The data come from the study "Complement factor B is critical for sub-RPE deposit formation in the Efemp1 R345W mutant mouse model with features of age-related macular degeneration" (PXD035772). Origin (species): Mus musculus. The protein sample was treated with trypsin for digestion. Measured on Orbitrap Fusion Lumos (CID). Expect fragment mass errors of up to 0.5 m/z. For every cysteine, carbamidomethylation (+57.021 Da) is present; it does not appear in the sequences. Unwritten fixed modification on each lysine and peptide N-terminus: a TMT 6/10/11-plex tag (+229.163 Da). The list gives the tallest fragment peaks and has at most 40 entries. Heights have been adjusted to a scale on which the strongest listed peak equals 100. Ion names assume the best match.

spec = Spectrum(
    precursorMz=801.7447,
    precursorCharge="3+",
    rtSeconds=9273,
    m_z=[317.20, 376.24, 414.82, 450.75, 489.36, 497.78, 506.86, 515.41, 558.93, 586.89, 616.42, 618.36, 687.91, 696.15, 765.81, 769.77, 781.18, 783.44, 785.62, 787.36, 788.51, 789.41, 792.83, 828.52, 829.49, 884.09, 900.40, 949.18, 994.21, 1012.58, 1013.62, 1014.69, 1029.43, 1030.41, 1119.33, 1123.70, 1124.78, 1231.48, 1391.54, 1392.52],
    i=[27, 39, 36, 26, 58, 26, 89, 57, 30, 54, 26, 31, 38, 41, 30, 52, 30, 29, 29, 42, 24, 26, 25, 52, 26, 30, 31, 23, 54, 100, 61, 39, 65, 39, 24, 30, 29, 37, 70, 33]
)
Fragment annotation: 376.24 (y1) | 489.36 (y2) | 618.36 (y3) | 828.52 (y5) | 414.82 (y5++) | 1012.58 (y7) | 506.86 (y7++) | 586.89 (y8++) | 687.91 (y10++) | 317.20 (b1) | 787.36 (b5) | 900.40 (b6) | 450.75 (b6++) | 1029.43 (b7) | 558.93 (b8++) | 1231.48 (b9) | 616.42 (b9++) | 1391.54 (b10) | 696.15 (b10++) | 949.18 (b15-H2O++) | 829.49 (y5 M+1) | 1013.62 (y7 M+1) | 1030.41 (b7 M+1) | 1392.52 (b10 M+1)
Call: SPPEM[Oxidation]LESDCPSPLELK 99%
Elemental formula: C98[13C]8H173N21[15N]2O35S2
Calculated monoisotopic mass: 2402.2115 Da
Precursor mass error: +0.3 ppm
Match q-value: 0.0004
Organism: Mus musculus
Observed mass: 2402.212 Da
Stretches of unproven order: P2-M5, P11-S12, P13-L14